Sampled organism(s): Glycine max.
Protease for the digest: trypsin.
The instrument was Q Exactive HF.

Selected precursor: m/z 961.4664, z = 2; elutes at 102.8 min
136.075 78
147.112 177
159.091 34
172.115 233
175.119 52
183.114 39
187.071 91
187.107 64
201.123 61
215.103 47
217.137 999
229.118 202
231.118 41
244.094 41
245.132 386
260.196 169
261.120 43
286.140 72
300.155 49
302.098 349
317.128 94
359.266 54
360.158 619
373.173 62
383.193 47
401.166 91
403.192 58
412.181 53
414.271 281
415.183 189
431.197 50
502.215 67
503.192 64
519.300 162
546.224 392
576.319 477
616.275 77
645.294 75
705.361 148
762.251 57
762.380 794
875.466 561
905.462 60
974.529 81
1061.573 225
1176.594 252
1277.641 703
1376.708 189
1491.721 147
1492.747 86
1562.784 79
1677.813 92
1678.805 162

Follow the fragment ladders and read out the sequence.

From precursor m/z 961.4664 and charge 2+, the neutral mass comes to 1920.918 Da.

For the y series, read from the C-terminus and start from water plus a proton (19.018):
y1 147.112: +128.094 = K
y2 260.196: +113.084 = L/I
y3 359.266: +99.070 = V
y4 519.300: +160.034 = C(+57.02)
y5 576.319: +57.019 = G
y6 705.361: +129.042 = E
y7 762.380: +57.019 = G
y8 875.466: +113.086 = L/I
y9 974.529: +99.063 = V
y10 1061.573: +87.044 = S
y11 1176.594: +115.021 = D
y12 1277.641: +101.047 = T
y13 1376.708: +99.067 = V
y14 1491.721: +115.013 = D
Spacing between the final y ion and MH+: 430.20 = residues left unassigned

The b ladder begins at 1.007 (a proton) and is read from the N-terminus:
b2 245.132: +244.125 = possibly F + P, or L/I + M (order not shown)
b3 360.158: +115.026 = D
b4 431.197: +71.039 = A
b5 546.224: +115.027 = D
b6 645.294: +99.070 = V

What the steps support is [244.125 Da]DADVTDSVLGEGC(cam)VLK; they leave the rest open. I and L are not distinguished.

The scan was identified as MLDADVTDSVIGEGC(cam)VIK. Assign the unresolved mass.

ML weighs 244.125, for the gap of 244.125.
Calculated mass 1920.917 Da; observed 1920.918 Da.

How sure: 99%
Peak labels: y1+ = 147.112; int(VT-H2O) = 183.114; int(DA) = 187.071; int(SV) = 187.107; int(VT) = 201.123; int(DV) = 215.103; a2+ = 217.137; int(LD) = 229.118; int(GEG) = 244.094; b2+ = 245.132; y2+ = 260.196; int(ADV) = 286.140; int(LDA) = 300.155; int(DAD) = 302.098; int(GC(cam)V) = 317.128; y3+ = 359.266; b3+ = 360.158; int(DADV) = 401.166; int(LDAD) = 415.183; b4+ = 431.197; y4+ = 519.300; b5+ = 546.224; y5+ = 576.319; b6+ = 645.294; y6+ = 705.361; y7+ = 762.380; y8+ = 875.466; y9+ = 974.529; y10+ = 1061.573; y11+ = 1176.594; y12+ = 1277.641; y13+ = 1376.708; y14+ = 1491.721; y15+ = 1562.784; y16+ = 1677.813; y16+ M+1 = 1678.805